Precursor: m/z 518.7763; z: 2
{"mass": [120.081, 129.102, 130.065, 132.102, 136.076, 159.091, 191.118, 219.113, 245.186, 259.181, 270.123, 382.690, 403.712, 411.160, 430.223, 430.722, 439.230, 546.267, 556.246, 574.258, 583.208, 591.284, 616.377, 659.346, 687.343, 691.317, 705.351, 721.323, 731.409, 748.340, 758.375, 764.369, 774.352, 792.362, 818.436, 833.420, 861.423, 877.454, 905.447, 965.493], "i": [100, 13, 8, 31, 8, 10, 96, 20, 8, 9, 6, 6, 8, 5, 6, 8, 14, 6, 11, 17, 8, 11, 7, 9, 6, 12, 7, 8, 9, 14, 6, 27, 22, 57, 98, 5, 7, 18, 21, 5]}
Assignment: AFSDRNTLI
P(correct): 0.99
Modifications: none
Calculated mass: 1035.5349 Da
Bond coverage: 6 of 8
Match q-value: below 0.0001
Observed mass: 1035.538 Da
Annotation: 120.081 is Imm-F; 818.436 is y7; 191.118 is a2; 792.362 is b7; 132.102 is y1; 764.369 is a7; 774.352 is b7-H2O; 905.447 is b8; 219.113 is b2; 877.454 is a8; 691.317 is b6; 731.409 is y6; 245.186 is y2; 616.377 is y5

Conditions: In terms of species, the sample is from Homo sapiens. The sample: material: L-PRF conditioned medium; extract: conditioned medium, 3 kDa ultrafiltration. The digest was prepared with trypsin. The peptide ions were fragmented by HCD; the mass spectrometer was LTQ Orbitrap Elite.